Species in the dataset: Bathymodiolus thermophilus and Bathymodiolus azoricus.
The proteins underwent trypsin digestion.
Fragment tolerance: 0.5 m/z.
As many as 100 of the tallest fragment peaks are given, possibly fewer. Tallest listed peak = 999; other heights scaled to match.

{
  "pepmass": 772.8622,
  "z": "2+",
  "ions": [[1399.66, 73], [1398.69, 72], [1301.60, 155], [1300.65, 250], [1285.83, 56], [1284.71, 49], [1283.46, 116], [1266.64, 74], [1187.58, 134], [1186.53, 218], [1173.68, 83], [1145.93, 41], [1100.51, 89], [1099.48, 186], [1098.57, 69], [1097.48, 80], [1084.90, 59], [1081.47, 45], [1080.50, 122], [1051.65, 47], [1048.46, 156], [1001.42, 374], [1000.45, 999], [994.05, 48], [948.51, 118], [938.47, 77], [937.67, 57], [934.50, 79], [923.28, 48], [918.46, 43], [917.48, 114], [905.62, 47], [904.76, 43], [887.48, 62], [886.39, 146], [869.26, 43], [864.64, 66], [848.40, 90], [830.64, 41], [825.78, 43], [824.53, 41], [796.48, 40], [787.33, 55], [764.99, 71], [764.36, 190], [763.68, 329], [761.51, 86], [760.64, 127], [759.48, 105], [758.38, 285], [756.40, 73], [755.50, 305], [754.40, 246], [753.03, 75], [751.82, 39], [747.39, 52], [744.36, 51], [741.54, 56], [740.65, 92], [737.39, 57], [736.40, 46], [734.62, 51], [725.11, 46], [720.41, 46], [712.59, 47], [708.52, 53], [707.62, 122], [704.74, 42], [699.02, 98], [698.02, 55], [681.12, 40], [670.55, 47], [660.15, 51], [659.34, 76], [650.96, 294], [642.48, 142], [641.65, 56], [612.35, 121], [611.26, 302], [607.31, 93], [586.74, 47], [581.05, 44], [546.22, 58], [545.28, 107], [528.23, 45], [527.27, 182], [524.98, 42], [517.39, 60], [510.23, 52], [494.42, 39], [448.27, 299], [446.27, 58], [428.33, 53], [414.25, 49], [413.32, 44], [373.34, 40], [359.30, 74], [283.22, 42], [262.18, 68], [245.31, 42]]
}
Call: MLNSVNQFYWDK (0.99)
Precursor error: -2.0 ppm; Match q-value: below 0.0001; Order taken from the database: none
Fragment ions:
mz,ion
262.18,y2
359.30,b3
428.33,b4-H2O
446.27,b4
448.27,y3
527.27,b5-H2O
545.28,b5
611.26,y4
612.35,y4 M+1
650.96,y10^2+
659.34,b6
707.62,y11^2+
758.38,y5
759.48,y5 M+1
763.68,precursor-H2O^2+
787.33,b7
886.39,y6
887.48,y6 M+1
917.48,b8-NH3
918.46,b8-NH3 M+1
934.50,b8
1000.45,y7
1001.42,y7 M+1
1080.50,b9-NH3
1097.48,b9
1098.57,b9 M+1
1099.48,y8
1100.51,y8 M+1
1186.53,y9
1187.58,y9 M+1
1266.64,b10-NH3
1283.46,b10 or y10-NH3
1300.65,y10
1301.60,y10 M+1
1398.69,b11
1399.66,b11 M+1